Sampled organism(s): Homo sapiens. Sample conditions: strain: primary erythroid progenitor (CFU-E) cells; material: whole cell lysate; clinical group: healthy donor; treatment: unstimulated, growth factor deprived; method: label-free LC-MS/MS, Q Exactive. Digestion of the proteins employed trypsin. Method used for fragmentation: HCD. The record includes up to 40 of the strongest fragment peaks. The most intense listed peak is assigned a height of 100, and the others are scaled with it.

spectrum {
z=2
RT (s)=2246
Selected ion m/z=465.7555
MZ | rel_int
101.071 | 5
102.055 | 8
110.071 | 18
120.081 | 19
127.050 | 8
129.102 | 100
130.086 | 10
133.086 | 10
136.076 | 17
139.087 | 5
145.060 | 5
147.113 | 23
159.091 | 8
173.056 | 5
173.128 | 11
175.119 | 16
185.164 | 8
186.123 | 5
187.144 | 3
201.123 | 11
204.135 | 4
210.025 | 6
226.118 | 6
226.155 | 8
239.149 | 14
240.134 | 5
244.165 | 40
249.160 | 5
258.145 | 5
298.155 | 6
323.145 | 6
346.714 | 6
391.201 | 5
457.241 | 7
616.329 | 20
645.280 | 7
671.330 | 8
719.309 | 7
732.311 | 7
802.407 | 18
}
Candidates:
- KWAATEPK: almost certain
Modified residues: none
Chemical formula: C43H67N11O12
Monoisotopic mass: 929.4971 Da
Precursor error: -0.7 ppm
Explained intensity: 51%
Protein match: 5-cytosine rRNA methyltransferase NSUN4 (NSUN4, Q96CB9)
Residues: 30-37
Species: Homo sapiens
Assigned peaks: y1-18 (129.102), y2 (244.165), y1 (147.113), y6 (616.329), y7 (802.407), y1-17 (130.086), imm(E) (102.055), y2-18 (226.155), imm(W) (159.091), prec-17^2+ (457.241), b2-17 (298.155)